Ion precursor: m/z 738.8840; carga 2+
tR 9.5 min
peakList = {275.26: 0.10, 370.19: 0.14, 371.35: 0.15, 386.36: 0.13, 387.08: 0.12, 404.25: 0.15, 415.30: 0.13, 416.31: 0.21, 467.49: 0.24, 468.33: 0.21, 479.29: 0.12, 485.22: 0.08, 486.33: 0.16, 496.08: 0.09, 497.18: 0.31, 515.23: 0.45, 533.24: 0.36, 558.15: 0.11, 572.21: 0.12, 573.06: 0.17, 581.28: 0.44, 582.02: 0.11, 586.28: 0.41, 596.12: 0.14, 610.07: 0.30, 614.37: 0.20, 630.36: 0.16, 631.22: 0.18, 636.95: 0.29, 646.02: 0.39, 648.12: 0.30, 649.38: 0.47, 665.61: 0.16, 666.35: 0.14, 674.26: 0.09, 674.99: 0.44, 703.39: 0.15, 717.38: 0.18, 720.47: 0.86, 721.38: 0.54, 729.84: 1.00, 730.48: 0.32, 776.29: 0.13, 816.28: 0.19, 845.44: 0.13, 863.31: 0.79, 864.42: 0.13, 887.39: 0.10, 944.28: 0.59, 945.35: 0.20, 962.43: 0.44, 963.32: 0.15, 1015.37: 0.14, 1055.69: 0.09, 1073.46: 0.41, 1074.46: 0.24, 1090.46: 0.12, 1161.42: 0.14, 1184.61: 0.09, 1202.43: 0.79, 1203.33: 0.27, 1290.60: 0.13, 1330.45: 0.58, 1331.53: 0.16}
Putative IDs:
#1 SVEAQVSKDEEKK	0.99
Molecular formula: C61H105N17O25
Mass error: +4.5 ppm
Matched intensity: 57%
Bonds covered: 11 of 12
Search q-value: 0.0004
Annotation:
275.26  y2+
387.08  b4+
404.25  y3+
415.30  b8++
497.18  b5-H2O+
515.23  b5+
533.24  y4+
581.28  y10++
596.12  b6-H2O+
614.37  b6+
631.22  y5-NH3+
646.02  y11++
648.12  y5+
729.84  parent-H2O++
776.29  y6+
863.31  y7+
864.42  y7+ isotope
944.28  b9+
945.35  b9+ isotope
962.43  y8+
963.32  y8+ isotope
1073.46  b10+
1074.46  b10+ isotope
1090.46  y9+
1161.42  y10+
1202.43  b11+
1203.33  b11+ isotope
1290.60  y11+
1330.45  b12+
1331.53  b12+ isotope

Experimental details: Species: Homo sapiens. Sample conditions: material: cultured cells; health: colorectal cancer; mixed cell lines: SW480 (non-metastatic) and SW620 (metastatic). The peptides come from proteins digested with trypsin. Tandem mass spectra were obtained on LTQ Orbitrap Velos. Fragment tolerance: 0.5 m/z.